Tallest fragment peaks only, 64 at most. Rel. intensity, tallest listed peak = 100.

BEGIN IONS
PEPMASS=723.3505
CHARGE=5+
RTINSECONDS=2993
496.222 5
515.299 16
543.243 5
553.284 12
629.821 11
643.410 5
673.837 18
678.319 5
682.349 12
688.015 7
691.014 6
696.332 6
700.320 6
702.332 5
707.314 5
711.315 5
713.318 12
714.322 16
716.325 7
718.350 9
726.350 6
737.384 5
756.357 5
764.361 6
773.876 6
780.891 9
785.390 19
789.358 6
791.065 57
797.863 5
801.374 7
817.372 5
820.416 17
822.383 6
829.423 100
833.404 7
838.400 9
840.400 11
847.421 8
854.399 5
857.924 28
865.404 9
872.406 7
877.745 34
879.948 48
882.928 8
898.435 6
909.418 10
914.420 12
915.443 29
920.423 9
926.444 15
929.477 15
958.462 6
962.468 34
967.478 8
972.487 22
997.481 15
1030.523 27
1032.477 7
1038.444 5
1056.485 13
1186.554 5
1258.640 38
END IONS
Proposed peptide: GEPTVSEPTNTEPSQNSVTPSSKPGHLQGGVHDNK (0.90)
Molecular formula: C150H238N46O58; Error: +2.0 ppm; Intensity explained: 40%; Bonds covered: 11 of 34; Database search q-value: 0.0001; Protein: Family A protein (TGRH88_065700, A0A7J6JXZ2); Observed mass: 3611.716 Da
Fragment assignments:
y7 726.35
y8 854.40
y9 967.48
y12 1258.64
y12(2+) 629.82
y14(2+) 737.38
y15(2+) 780.89
y16(2+) 829.42
y16(3+) 553.28
y17(2+) 879.95
y18(2+) 929.48
y23(3+) 791.07
b7 700.32
y4-NH3 496.22
y16-H2O(2+) 820.42
internal PTNTE 543.24

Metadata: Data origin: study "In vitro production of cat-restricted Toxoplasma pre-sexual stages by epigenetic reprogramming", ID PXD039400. Species in the dataset: Homo sapiens and Toxoplasma gondii RH. Sample conditions: strain: RH AP2XII-1 mAID / AP2XI-2 mAID; material: infected human foreskin fibroblast cells; genotype: AP2XII-1 and AP2XI-2 conditional double knockdown (auxin-inducible degron); treatment: indole-3-acetic acid (AP2 depletion); time: 48 h; medium: DMEM with 10% fetal bovine serum. The protease used was trypsin. The mass spectrometer was Q Exactive HF.